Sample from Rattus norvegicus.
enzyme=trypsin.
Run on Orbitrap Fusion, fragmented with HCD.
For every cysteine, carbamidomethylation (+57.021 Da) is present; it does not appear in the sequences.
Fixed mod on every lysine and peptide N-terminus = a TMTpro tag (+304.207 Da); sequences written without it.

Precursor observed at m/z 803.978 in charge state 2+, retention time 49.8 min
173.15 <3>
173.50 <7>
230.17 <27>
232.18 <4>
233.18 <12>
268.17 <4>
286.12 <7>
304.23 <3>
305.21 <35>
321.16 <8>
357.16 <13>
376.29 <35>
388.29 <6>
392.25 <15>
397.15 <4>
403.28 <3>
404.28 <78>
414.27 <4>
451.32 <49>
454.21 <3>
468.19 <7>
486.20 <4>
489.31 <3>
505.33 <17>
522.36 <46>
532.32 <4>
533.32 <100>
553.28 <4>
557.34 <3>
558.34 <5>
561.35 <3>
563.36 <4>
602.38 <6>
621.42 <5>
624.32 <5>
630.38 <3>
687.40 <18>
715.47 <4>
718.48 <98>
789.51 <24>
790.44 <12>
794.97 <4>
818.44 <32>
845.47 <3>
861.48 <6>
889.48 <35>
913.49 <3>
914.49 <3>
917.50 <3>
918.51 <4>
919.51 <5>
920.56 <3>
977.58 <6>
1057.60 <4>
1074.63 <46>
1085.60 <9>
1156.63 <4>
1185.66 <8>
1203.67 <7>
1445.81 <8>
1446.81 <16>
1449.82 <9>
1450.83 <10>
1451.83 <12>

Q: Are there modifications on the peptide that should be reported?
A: None to report.

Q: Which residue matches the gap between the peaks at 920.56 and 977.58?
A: Peak-to-peak difference 57.02; matches glycine (G), residue mass 57.02.

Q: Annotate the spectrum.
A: y1 = 451.32; y2 = 522.36; y3 = 621.42; y4 = 718.48; y5 = 789.51; y6 = 920.56; y7 = 977.58; y8 = 1074.63; y9 = 1203.67; b1 = 404.28; b2 = 533.32; b3 = 630.38; b4 = 687.40; b5 = 818.44; b6 = 889.48; b8 = 1085.60; b9 = 1156.63; y8-NH3 = 1057.60; y9-H2O = 1185.66; a1 = 376.29; a2 = 505.33; a3 = 602.38; a5 = 790.44; a6 = 861.48; precursor-H2O²⁺ = 794.97; internal APV = 268.17; internal PGM = 286.12; internal PGMA = 357.16; internal PGMAP = 454.21; internal PGMAPV = 553.28; whole tag = 305.21

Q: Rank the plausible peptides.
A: VEPGMAPVAK [confident]

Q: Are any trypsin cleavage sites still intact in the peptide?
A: No site was missed.

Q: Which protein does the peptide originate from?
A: Alpha-1-macroglobulin (A1m, Q63041), residues 529 to 538 (shared; other genes: 1).

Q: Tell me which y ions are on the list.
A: y1, y2, y3, y4, y5, y6, y7, y8 and y9.

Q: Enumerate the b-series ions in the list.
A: b1, b2, b3, b4, b5, b6, b8 and b9.